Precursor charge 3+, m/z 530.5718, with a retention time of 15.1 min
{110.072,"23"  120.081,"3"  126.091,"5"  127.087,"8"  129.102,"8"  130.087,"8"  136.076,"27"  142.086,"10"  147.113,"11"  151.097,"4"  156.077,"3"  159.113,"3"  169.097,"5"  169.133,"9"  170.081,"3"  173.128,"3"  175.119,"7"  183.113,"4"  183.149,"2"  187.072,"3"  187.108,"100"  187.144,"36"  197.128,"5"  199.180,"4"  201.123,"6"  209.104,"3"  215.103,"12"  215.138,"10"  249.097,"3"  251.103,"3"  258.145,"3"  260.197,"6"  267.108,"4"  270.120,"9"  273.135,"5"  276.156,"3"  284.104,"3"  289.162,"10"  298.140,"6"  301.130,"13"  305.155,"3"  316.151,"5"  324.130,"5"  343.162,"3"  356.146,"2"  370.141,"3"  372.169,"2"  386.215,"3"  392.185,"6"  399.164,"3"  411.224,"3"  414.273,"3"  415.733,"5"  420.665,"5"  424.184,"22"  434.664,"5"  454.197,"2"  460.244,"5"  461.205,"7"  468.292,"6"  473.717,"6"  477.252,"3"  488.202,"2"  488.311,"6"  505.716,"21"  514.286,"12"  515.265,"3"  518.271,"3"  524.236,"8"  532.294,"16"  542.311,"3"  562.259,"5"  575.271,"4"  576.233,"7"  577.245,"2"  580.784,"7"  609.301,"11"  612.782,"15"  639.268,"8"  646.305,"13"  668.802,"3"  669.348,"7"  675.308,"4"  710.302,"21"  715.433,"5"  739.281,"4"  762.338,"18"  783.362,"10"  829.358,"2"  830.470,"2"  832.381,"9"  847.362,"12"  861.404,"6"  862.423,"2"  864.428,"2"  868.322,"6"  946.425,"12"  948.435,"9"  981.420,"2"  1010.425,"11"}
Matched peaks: none
Match: not identified
Observed mass: 1588.694 Da

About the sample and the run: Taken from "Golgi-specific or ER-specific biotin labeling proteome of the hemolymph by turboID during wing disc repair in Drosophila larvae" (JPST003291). The biological source of the sample is Drosophila melanogaster. Sample conditions: material: larval hemolymph; genotype: fat body Mgat2-V5-TurboID (Golgi-targeted); treatment: wing disc ablation. Enzyme: trypsin. Instrument = Q Exactive; fragmentation = HCD.